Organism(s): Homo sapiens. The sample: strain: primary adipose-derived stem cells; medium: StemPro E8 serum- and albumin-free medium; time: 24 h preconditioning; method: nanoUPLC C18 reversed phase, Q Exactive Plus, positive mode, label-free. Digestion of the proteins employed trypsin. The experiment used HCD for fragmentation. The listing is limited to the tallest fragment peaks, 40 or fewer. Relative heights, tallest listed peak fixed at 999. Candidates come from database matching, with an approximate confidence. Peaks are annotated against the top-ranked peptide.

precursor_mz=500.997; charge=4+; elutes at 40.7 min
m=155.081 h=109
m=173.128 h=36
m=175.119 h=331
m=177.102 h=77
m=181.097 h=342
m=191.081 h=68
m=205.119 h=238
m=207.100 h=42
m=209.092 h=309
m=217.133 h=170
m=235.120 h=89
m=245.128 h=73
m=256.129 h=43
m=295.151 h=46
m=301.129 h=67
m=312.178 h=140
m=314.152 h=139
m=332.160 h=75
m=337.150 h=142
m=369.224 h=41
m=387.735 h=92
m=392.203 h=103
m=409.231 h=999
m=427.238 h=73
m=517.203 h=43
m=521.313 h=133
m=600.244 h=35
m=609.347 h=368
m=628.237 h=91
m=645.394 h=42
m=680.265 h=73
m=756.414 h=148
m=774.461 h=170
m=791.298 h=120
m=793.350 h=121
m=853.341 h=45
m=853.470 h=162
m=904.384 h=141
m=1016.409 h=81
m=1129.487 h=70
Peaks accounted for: 175.119 y1, 205.119 y3 2+, 209.092 b2-H2O, 217.133 internal PF-CO, 235.120 internal PH, 245.128 internal PF, 295.151 y2-NH3, 301.129 internal YH, 312.178 y2, 314.152 internal PFS-H2O, 332.160 internal PFS, 337.150 b3-H2O, 392.203 y3-NH3, 409.231 y3, 427.238 y7 2+, 517.203 internal DTYH, 609.347 y5, 756.414 y6, 853.341 b7-H2O, 853.470 y7, 1016.409 b8-H2O, 1129.487 b9-H2O
Proposed sequence: EPQDTYHYLPFSLPHR selected as M+1
P(correct): 90%
Modifications: none
Elemental formula: C93H130N24O26
Share of listed intensity explained: 69%
Source protein: Clusterin (CLU, P10909)
Precursor neutral mass: 1999.959 Da (M+1 peak)
Residues the ladder does not order: E1-L9, S12-L13